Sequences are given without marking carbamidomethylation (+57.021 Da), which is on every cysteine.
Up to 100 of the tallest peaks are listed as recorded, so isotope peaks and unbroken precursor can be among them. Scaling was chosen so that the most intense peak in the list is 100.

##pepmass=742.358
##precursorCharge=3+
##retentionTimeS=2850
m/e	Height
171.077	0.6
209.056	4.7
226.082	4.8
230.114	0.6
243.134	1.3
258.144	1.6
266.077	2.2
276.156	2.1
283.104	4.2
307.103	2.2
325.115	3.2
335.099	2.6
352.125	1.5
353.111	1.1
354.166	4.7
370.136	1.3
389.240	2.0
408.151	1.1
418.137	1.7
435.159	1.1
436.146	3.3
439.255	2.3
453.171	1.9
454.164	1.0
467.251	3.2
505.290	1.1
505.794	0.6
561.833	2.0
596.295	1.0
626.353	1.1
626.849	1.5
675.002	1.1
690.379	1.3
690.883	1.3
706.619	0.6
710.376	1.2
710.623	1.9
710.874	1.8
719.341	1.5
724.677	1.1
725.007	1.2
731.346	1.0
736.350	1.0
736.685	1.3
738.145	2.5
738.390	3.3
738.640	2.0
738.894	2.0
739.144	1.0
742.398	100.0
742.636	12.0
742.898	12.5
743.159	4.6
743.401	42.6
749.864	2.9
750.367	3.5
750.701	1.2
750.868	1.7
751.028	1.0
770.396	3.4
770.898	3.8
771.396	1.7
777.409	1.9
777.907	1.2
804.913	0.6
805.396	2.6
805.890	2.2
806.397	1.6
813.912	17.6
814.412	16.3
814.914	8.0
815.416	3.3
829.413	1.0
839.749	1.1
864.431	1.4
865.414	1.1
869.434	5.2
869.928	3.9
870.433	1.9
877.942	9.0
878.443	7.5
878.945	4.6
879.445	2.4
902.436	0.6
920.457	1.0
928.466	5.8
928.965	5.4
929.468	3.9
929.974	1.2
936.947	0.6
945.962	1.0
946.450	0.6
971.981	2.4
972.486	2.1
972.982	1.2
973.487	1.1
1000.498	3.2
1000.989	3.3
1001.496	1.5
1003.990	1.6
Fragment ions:
813.912  y12++
814.412  y12++ iso1
877.942  y13++
814.914  y12++ iso2
878.443  y13++ iso1
928.466  y14++
928.965  y14++ iso1
869.434  y13-NH3++
226.082  b2
209.056  b2-NH3
878.945  y13++ iso2
283.104  b3
929.468  y14++ iso2
770.898  y11++ iso1
770.396  y11++
815.416  y12++ iso3
1000.498  y16++
805.396  y12-NH3++
971.981  y15++
879.445  y13++ iso3
266.077  b3-NH3
972.486  y15++ iso1
561.833  y8++
453.171  b5-H2O
771.396  y11++ iso2
418.137  CQE internal
626.849  y9++ iso1
352.125  b4-H2O
690.883  y10++ iso1
370.136  b4
243.134  EL internal
736.685  prec-H2O+++ iso1
690.379  y10++
929.974  y14++ iso3
972.982  y15++ iso2
353.111  b4-NH3
626.353  y9++
505.290  y7++
973.487  y15++ iso3
736.350  prec-H2O+++
505.794  y7++ iso1
230.114  TQ internal
804.913  y12-H2O++
Sequence: [Gln->pyro-Glu]-QNGSTQSCQELFRQQFRK [confident, 99%]
Modified residues: cyclisation to pyroglutamate on the N-terminus | Chemical formula: C93H145N31O31S | Calculated monoisotopic mass: 2224.0443 Da | Protein match: Zinc finger protein 397 (ZNF397, Q8NF99) | Residues: 38-55 | Organism: Homo sapiens | Measured neutral mass: 2224.052 Da

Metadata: The sample comes from Homo sapiens. Experimental condition: strain: U2OS; treatment: hydroxyurea; time: 2 h; extract: His10-SUMO-2 conjugate purification (denaturing). enzyme=trypsin. Fragmentation = HCD.